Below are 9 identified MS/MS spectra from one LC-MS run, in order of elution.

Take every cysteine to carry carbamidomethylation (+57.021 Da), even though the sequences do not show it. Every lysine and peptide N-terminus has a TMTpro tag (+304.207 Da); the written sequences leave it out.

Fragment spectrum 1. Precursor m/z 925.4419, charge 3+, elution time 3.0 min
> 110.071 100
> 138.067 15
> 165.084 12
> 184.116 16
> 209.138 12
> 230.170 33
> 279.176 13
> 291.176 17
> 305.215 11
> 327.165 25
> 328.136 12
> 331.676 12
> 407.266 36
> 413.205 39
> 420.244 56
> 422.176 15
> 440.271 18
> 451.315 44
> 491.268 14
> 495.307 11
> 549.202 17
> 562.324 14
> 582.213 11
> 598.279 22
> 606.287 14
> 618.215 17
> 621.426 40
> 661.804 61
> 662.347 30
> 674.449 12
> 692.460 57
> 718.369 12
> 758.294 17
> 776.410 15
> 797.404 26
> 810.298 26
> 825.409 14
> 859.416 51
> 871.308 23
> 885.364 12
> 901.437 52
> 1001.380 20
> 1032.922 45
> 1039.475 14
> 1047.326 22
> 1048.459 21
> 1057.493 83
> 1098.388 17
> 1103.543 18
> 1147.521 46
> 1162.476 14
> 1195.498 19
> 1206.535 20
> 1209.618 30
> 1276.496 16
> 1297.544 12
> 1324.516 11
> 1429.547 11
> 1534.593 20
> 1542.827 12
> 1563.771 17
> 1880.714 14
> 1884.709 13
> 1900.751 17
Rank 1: DQGGYTMHQDQEGDTDAGLK (probable)
Organism: Homo sapiens; Observed mass: 2773.304 Da
Marked peaks: 110.071 = H immonium, 305.215 = tag ion, 420.244 = b(1), 451.315 = y(1), 621.426 = y(3), 661.804 = b(9)²⁺, 662.347 = b(4), 674.449 = y(4)-H2O, 692.460 = y(4), 797.404 = a(5), 825.409 = b(5), 859.416 = y(13)²⁺, 1032.922 = b(16)-H2O²⁺, 1039.475 = b(7)-H2O, 1057.493 = b(7), 1209.618 = y(9), 1563.771 = y(12)-NH3

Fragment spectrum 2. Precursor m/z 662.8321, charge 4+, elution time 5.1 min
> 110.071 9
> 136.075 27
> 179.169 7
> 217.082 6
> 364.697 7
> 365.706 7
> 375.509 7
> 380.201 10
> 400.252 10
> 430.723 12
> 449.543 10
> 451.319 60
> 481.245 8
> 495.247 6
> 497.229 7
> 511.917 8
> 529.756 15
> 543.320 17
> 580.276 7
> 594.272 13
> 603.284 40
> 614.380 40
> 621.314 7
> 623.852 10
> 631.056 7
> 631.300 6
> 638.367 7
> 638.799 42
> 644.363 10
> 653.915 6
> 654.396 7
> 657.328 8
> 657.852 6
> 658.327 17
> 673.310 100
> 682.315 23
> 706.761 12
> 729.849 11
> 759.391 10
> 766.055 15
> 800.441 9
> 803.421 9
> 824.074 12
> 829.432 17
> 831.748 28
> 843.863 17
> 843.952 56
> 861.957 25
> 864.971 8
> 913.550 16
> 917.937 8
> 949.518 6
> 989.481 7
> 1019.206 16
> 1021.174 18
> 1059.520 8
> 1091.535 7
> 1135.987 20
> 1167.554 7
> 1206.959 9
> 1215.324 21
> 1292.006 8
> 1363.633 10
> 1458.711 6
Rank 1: THTDTESEASILGDSGEYK (confident)
Organism: Homo sapiens; Observed mass: 2647.299 Da
Marked peaks: 110.071 = H immonium, 136.075 = Y immonium, 217.082 = internal TD, 380.201 = b(4)²⁺, 430.723 = b(5)²⁺, 451.319 = y(1), 495.247 = b(6)²⁺, 529.756 = b(7)-H2O²⁺, 543.320 = b(2), 594.272 = b(8)-H2O²⁺, 603.284 = b(8)²⁺, 614.380 = y(2), 638.799 = b(9)²⁺, 644.363 = b(3), 658.327 = parent-H2O⁴⁺, 673.310 = b(10)-H2O²⁺, 682.315 = b(10)²⁺, 729.849 = b(11)-H2O²⁺, 759.391 = b(4), 800.441 = y(4), 989.481 = b(6), 1059.520 = y(7), 1363.633 = b(10), 1458.711 = b(11)-H2O

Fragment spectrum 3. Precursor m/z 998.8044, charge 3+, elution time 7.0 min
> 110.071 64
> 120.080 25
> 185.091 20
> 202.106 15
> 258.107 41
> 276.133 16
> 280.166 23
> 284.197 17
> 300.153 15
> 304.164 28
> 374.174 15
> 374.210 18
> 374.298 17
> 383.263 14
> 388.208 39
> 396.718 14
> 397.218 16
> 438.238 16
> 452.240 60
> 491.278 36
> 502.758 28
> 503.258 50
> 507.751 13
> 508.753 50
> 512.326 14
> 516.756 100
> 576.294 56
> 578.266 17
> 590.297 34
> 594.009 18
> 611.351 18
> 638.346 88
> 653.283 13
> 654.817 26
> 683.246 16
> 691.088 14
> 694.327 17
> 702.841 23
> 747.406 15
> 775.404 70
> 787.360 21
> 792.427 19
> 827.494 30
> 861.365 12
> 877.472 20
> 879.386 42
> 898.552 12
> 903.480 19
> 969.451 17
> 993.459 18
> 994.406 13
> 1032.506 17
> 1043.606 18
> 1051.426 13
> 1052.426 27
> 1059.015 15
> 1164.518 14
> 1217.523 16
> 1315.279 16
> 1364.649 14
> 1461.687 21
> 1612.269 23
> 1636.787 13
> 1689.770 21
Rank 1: GEFHQEFQPEPSLLGDSTNSGEER (confident)
Organism: Homo sapiens; Observed mass: 2993.391 Da
Marked peaks: 110.071 = H immonium, 120.080 = F immonium, 185.091 = internal PS, 258.107 = internal QE, 276.133 = internal FQ, 284.197 = internal LLG, 304.164 = y(2), 388.208 = b(4)²⁺, 452.240 = b(5)²⁺, 491.278 = b(2), 507.751 = b(6)-H2O²⁺, 516.756 = b(6)²⁺, 590.297 = b(7)²⁺, 638.346 = b(3), 694.327 = b(9)-NH3²⁺, 702.841 = b(9)²⁺, 775.404 = b(4), 787.360 = y(15)-NH3²⁺, 861.365 = y(8)-H2O, 879.386 = y(8), 903.480 = b(5), 994.406 = y(9), 1032.506 = b(6), 1051.426 = y(10), 1164.518 = y(11), 1364.649 = y(13), 1461.687 = y(14)

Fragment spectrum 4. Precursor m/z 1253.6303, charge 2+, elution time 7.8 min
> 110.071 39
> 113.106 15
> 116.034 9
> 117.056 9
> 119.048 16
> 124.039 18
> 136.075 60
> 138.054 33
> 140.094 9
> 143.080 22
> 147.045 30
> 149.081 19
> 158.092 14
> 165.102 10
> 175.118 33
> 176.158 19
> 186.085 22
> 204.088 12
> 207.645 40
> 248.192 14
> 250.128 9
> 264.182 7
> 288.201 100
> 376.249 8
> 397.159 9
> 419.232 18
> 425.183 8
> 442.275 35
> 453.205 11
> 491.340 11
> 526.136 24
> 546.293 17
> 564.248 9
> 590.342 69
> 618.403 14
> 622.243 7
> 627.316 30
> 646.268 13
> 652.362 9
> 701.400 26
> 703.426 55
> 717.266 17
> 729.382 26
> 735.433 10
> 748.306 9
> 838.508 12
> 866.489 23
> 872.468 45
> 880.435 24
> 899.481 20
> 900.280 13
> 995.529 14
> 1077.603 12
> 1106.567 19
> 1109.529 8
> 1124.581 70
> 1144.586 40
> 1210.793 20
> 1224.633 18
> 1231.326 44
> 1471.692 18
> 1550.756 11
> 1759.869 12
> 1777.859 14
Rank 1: HSAEVAGYQDSIGQLENDLR (probable)
Organism: Homo sapiens; Observed mass: 2505.246 Da
Marked peaks: 110.071 = H immonium, 136.075 = Y immonium, 158.092 = y(1)-NH3, 175.118 = y(1), 288.201 = y(2), 442.275 = b(1), 729.382 = b(4), 880.435 = y(16)-H2O²⁺, 899.481 = b(6), 1144.586 = y(10), 1550.756 = y(13), 1759.869 = y(16)-H2O, 1777.859 = y(16)

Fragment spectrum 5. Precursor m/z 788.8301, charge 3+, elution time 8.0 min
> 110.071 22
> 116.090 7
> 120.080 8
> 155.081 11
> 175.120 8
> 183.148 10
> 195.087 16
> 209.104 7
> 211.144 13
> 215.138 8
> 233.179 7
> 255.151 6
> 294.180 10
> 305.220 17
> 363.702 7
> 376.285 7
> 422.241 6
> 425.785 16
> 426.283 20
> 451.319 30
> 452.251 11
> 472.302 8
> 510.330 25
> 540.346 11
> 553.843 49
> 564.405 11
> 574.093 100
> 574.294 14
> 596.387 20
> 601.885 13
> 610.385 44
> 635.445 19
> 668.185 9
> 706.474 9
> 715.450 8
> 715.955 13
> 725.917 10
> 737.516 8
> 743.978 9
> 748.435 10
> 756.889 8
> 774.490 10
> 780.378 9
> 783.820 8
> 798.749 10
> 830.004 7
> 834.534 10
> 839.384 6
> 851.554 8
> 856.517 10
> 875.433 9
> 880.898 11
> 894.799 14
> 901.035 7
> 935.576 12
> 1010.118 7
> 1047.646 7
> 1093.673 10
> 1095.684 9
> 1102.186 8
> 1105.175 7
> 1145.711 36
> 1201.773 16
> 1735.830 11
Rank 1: KNPASLPLTQAALK (confident)
Organism: Homo sapiens; Observed mass: 2363.468 Da
Marked peaks: 426.283 = b(2)²⁺, 451.319 = y(1), 510.330 = b(4)²⁺, 553.843 = b(5)²⁺, 564.405 = y(2), 610.385 = b(6)²⁺, 635.445 = y(3), 706.474 = y(4), 715.450 = b(8)²⁺, 715.955 = b(8)²⁺ 13C, 737.516 = b(1), 830.004 = b(10)²⁺, 834.534 = y(5), 851.554 = b(2), 856.517 = b(11)-H2O²⁺, 901.035 = b(12)²⁺, 935.576 = y(6), 1145.711 = y(8)

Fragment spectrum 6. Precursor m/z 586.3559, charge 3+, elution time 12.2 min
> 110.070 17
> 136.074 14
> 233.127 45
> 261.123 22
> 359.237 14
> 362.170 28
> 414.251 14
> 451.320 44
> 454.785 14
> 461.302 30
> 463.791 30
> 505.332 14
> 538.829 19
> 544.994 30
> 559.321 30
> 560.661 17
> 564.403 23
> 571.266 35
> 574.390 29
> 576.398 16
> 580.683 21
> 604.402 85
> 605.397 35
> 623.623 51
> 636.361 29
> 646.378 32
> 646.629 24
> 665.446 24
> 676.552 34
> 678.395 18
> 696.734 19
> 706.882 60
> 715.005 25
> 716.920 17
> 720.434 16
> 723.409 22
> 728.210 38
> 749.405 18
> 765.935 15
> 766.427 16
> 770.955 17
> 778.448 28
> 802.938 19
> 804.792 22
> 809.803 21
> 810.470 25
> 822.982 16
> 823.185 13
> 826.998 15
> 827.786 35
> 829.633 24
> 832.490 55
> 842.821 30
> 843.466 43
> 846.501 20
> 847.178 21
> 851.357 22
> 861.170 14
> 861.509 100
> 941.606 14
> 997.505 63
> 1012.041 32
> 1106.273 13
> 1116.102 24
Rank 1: LSVPMPYTLK (confident)
Organism: Homo sapiens; Observed mass: 1756.046 Da
Marked peaks: 136.074 = Y immonium, 451.320 = y(1), 505.332 = b(2), 564.403 = y(2), 576.398 = a(3), 580.683 = parent-NH3³⁺, 604.402 = b(3), 665.446 = y(3), 832.490 = b(5)

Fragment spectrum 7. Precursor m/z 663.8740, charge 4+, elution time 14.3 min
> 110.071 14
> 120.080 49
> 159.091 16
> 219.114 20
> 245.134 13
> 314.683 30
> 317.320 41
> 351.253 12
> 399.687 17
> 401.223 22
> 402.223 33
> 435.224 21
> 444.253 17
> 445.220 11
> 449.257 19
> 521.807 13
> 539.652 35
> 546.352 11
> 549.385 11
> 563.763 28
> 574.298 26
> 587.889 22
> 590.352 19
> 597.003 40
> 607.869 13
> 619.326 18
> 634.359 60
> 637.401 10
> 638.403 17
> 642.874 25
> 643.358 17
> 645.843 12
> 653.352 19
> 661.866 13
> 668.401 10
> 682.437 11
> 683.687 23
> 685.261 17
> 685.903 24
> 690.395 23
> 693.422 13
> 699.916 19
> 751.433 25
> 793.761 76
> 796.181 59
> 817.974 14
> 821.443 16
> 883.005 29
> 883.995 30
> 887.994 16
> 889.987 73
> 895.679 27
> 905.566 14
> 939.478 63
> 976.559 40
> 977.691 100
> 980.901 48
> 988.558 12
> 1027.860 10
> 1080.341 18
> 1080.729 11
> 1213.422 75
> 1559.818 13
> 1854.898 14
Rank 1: QLFHGTPVTIENFLNWK (confident)
Organism: Homo sapiens; Observed mass: 2651.467 Da
Marked peaks: 110.071 = H immonium, 120.080 = F immonium, 159.091 = W immonium, 444.253 = b(5)²⁺, 546.352 = b(2), 619.326 = y(7)-NH3²⁺, 634.359 = b(9)-H2O²⁺, 637.401 = y(2), 643.358 = b(9)²⁺, 693.422 = b(3), 751.433 = y(3), 821.443 = b(12)²⁺, 988.558 = b(6)

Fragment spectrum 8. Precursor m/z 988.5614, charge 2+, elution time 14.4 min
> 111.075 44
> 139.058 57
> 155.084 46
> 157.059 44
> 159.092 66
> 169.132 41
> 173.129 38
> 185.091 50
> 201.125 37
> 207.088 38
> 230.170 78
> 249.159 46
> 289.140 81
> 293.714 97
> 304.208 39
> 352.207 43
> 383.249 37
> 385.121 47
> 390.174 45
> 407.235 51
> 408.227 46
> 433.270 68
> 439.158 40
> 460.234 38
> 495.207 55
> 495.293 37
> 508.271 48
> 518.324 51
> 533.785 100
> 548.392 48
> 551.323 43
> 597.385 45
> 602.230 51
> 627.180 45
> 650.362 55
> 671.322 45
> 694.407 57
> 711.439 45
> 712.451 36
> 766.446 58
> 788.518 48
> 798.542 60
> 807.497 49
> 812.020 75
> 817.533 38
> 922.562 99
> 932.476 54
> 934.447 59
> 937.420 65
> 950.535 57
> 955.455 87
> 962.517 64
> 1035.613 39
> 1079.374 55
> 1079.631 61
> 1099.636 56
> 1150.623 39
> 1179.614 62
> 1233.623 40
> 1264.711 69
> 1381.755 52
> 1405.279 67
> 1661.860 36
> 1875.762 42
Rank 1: FELLCSPLFNK (probable)
Organism: Homo sapiens; Observed mass: 1975.108 Da
Marked peaks: 694.407 = b(3), 807.497 = b(4), 922.562 = y(5), 1264.711 = b(8)

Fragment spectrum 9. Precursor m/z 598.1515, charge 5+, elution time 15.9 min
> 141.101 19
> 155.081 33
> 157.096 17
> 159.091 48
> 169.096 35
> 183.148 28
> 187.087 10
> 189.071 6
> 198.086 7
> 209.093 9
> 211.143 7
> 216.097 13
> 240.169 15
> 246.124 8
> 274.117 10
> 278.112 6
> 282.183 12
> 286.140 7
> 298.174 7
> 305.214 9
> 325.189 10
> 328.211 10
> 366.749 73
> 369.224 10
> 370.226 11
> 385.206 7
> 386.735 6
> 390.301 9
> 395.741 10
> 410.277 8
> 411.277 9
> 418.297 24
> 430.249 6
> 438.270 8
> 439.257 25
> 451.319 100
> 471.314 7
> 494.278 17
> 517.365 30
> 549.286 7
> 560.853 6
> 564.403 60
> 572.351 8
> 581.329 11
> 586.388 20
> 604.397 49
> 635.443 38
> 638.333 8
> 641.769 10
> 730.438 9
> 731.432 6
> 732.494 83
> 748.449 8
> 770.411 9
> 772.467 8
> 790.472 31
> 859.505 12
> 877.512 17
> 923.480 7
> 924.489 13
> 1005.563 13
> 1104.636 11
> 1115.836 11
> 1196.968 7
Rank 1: IVSWSQVGVEPSIMGIGPIPAIK (confident)
Organism: Homo sapiens; Observed mass: 2985.721 Da
Marked peaks: 141.101 = internal PA-CO, 155.081 = internal GP, 157.096 = internal VG, 159.091 = W immonium, 169.096 = internal PA, 183.148 = internal PI-CO, 189.071 = internal MG, 198.086 = internal SQ-H2O, 211.143 = internal PI, 216.097 = internal SQ, 246.124 = internal SW-CO, 274.117 = internal SW, 286.140 = internal GVE, 298.174 = internal PSI, 305.214 = tag ion, 325.189 = internal GIGP, 366.749 = y(4)²⁺, 385.206 = internal VGVE, 390.301 = a(1), 418.297 = b(1), 451.319 = y(1), 517.365 = b(2), 564.403 = y(2), 586.388 = b(3)-H2O, 604.397 = b(3), 635.443 = y(3), 732.494 = y(4), 772.467 = b(4)-H2O, 790.472 = b(4), 859.505 = b(5)-H2O, 877.512 = b(5), 1005.563 = b(6), 1104.636 = b(7)

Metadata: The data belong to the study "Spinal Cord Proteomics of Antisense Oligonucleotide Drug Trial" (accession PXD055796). The sample analysed here came from Homo sapiens. Conditions of this sample: run type: fraction series; material: spinal cord tissue; extract: high-pH reversed-phase peptide fraction; fraction: 43. The enzyme used for digestion was trypsin. These are HCD spectra acquired on Orbitrap Astral.